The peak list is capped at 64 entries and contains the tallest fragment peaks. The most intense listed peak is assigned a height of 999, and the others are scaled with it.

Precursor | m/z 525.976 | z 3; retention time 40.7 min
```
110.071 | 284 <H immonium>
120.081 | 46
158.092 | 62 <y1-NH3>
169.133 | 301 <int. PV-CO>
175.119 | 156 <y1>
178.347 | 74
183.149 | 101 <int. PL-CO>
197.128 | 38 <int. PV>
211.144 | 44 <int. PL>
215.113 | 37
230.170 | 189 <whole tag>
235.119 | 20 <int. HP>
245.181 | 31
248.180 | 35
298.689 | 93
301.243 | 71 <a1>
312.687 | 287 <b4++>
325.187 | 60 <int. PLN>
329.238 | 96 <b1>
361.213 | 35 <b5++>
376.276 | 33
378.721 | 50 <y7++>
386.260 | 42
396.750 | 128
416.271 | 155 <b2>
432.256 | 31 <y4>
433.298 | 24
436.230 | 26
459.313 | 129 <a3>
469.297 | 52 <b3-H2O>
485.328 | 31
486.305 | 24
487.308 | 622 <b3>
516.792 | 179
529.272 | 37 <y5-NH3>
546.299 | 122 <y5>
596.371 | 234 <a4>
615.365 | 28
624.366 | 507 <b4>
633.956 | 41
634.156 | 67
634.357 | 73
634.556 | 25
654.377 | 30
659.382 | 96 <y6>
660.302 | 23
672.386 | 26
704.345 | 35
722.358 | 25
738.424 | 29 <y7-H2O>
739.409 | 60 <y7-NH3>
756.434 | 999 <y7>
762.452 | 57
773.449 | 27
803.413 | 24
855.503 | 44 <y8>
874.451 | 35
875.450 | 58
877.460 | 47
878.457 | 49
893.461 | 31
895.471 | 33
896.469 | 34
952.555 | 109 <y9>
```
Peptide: (tmt)-VSAHPVPLNTGVR
ID confidence: confident
Modified residues: a TMT 6/10/11-plex tag on the N-terminus
Chemical formula: C67[13C]4H119N20[15N]O19
Monoisotopic mass: 1574.9096 Da
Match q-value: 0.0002
Organism: Mus musculus

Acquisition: The study's record names Homo sapiens and Mus musculus. Cryo-pulverized tumors lysed in 8M urea, LysC/trypsin digested, TMT11 labelled, high-pH RP fractionated (96 to 25 fractions); Fe-NTA phosphopeptide enrichment; Easy-nLC 1200 with Orbitrap Fusion Lumos, HCD. Recorded for this sample: material: patient-derived xenograft tumor; clinical group: ER-positive breast cancer; fraction: 04. Protein cleavage by trypsin. Fragmented by HCD.